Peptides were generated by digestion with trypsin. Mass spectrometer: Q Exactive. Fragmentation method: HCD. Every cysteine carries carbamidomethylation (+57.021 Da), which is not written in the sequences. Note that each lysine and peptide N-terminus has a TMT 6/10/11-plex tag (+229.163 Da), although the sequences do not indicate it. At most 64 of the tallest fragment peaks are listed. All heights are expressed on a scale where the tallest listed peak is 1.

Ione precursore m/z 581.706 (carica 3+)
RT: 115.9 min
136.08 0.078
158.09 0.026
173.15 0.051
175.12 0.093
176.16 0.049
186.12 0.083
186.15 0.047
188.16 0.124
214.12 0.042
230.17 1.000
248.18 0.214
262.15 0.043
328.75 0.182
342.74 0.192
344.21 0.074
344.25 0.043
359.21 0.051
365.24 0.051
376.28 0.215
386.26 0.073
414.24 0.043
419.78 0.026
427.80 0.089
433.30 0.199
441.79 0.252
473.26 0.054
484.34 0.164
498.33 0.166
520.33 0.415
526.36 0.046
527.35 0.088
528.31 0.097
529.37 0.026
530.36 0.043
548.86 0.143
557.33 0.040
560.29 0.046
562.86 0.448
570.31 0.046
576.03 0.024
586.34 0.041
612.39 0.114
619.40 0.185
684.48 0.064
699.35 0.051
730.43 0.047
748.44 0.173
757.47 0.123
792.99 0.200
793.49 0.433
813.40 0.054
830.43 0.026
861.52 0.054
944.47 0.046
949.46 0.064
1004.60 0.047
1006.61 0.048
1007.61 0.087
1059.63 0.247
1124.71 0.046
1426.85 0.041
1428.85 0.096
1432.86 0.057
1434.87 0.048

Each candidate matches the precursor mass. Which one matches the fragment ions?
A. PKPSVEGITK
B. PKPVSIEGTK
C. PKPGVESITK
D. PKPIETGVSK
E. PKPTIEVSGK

Answer E: PKPTIEVSGK.

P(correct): 99%
Labelled peaks:
230.17	cleaved tag
342.74	b2++
376.28	y1
433.30	y2
441.79	b4++
498.33	b5++
520.33	y3
562.86	b6++
576.03	p-NH3+++
612.39	b7++
619.40	y4
684.48	b2
730.43	y5-H2O
748.44	y5
861.52	y6
1059.63	y8
1124.71	b6